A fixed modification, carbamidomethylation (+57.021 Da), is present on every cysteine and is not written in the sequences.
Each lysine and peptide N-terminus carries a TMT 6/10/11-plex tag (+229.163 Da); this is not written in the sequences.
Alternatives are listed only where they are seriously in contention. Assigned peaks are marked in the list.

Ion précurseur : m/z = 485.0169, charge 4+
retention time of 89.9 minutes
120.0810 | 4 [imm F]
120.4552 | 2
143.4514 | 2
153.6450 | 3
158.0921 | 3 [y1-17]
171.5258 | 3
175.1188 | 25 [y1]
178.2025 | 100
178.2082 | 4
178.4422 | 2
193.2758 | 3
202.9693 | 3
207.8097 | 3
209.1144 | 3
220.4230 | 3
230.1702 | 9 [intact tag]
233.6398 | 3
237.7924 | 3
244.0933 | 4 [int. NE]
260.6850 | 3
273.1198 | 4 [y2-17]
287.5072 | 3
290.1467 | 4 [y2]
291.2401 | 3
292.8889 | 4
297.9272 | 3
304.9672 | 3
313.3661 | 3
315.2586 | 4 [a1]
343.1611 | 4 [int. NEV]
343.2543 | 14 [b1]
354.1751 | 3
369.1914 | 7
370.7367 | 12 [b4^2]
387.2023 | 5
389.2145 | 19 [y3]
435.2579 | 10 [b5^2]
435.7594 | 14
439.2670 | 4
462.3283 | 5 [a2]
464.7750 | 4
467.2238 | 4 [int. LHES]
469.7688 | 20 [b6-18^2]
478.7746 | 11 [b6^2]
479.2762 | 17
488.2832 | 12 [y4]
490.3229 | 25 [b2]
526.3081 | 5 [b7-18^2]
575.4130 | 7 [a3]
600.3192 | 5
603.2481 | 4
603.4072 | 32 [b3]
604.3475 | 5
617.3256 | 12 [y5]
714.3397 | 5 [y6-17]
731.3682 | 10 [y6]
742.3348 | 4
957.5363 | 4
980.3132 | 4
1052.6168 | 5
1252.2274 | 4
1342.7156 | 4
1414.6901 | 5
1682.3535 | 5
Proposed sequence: LFLHESIHNEVVDR
ID confidence: almost certain, 99%
Other possibilities: none
Modifications: only the fixed ones | Matched intensity: 50% | Backbone bonds with an ion: 12 of 13 | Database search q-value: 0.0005 | Protein match: Alpha-aminoadipic semialdehyde dehydrogenase (Aldh7a1, Q9DBF1) | Species: Mus musculus | Measured neutral mass: 1936.038 Da

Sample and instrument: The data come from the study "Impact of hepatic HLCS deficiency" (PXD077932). The sample derives from Mus musculus. Sample conditions: run type: fraction series; material: liver; genotype: Hlcs floxed; time: 24 h fasted; tmt mix: eGFP-injected control and iCre-injected Hlcs liver knockout; fraction: 6. Digestion protease: trypsin. Instrument: Orbitrap Fusion Lumos; fragmentation: HCD.